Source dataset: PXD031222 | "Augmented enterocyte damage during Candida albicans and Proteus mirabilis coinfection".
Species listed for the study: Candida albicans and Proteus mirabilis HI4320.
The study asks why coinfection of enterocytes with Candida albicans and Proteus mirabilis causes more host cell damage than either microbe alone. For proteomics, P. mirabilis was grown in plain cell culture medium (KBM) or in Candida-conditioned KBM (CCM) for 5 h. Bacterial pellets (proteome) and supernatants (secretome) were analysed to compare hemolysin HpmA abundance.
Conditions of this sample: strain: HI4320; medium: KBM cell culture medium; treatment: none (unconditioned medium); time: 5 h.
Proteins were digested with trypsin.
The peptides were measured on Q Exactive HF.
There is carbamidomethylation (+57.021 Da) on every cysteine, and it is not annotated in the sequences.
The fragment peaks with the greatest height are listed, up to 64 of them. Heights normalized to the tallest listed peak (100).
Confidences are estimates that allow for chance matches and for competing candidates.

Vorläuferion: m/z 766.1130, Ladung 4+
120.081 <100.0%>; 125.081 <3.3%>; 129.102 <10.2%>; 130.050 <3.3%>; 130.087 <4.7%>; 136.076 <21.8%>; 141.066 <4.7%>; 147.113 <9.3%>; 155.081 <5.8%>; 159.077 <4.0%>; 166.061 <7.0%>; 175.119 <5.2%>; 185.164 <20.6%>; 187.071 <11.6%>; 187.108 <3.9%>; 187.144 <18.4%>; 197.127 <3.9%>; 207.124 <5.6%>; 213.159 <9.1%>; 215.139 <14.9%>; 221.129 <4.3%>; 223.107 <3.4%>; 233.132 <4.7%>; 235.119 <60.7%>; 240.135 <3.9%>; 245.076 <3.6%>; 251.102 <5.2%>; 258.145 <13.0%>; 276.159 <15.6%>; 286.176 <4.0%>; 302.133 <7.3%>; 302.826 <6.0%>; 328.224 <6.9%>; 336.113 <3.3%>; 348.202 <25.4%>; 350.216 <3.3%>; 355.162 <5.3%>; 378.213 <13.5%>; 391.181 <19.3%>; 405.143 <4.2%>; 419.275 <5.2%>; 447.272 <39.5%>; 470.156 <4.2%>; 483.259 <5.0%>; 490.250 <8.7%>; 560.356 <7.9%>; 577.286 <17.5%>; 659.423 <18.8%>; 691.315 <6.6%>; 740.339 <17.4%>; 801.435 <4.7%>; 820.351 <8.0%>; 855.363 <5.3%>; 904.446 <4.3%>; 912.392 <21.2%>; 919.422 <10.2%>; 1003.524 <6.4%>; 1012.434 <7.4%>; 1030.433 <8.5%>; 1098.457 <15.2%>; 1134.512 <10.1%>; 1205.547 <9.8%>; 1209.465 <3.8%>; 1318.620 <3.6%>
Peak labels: 120.081 [imm. F] | 129.102 [y1-H2O] | 130.087 [y1-NH3] | 136.076 [imm. Y] | 147.113 [y1] | 159.077 [int GE-CO] | 185.164 [a2] | 187.071 [int GE] | 187.108 [int SV] | 197.127 [int VP] | 207.124 [int PH-CO] | 213.159 [b2] | 223.107 [int YS-CO] | 235.119 [int PH] | 245.076 [int ED] | 251.102 [int YS] | 258.145 [y2-H2O] | 276.159 [y2] | 302.133 [int SVD] | 348.202 [int IPH] | 350.216 [int HLV] | 355.162 [int PQE] | 391.181 [y3] | 419.275 [a4] | 447.272 [b4] | 490.250 [y4] | 560.356 [b5] | 577.286 [y5] | 659.423 [b6] | 740.339 [y6] | 912.392 [y8] | 1098.457 [y10]
Best hit: VIPHLVPQEKEDSDTFQGEGDYSVDEK (prob. 0.99)
Formula: C133H201N33O50; Calculated monoisotopic mass: 3060.4200 Da; Intensity explained: 71%; Bonds covered: 12 of 26; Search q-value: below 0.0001; Measured neutral mass: 3060.423 Da